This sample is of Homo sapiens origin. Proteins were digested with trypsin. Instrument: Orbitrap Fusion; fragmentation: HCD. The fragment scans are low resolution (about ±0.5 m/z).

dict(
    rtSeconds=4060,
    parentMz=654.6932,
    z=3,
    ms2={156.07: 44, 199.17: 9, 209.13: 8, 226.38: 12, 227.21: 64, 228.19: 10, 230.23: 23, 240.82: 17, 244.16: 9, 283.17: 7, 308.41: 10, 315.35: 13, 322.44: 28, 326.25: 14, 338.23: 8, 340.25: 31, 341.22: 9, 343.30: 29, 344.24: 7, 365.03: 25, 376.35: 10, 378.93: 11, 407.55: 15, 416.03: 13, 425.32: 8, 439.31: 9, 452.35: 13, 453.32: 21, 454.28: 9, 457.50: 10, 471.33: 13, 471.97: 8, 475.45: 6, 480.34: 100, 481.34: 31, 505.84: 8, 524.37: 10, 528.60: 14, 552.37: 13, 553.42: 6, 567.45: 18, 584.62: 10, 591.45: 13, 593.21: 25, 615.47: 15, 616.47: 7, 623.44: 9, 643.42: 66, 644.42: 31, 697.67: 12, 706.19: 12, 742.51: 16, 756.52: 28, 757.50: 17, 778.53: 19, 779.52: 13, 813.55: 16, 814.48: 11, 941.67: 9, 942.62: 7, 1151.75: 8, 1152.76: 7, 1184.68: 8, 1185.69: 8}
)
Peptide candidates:
1) [+229.1629]-IHYIGQNEPELLVAH (0.99)
Mods: a TMT 6/10/11-plex tag on the N-terminus; Precursor mass error: +0.2 ppm; Share of listed intensity explained: 65%; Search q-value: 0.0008; Neutral mass: 1961.058 Da; Order not fixed by the main ion series: P9-E10
Interpreted peaks:
  480.34 b2+
  643.42 b3+
  227.21 y2+
  156.07 y1+
  644.42 b3+ isotope
  481.34 b2+ isotope
  343.30 b1+
  322.44 b3++
  756.52 b4+
  593.21 b8++
  778.53 y7+
  757.50 b4+ isotope
  240.82 b2++
  813.55 b5+
  407.55 b5++
  615.47 a3+
  528.60 b7++
  326.25 y3+
  471.33 b6++
  552.37 y5+
  452.35 a2+
  315.35 a1+
  706.19 b10++
  814.48 b5+ isotope
  378.93 b4++
  439.31 y4+
  941.67 b6+
  1184.68 b8+
  209.13 y2-H2O+
  1185.69 b8+ isotope
  553.42 y5+ isotope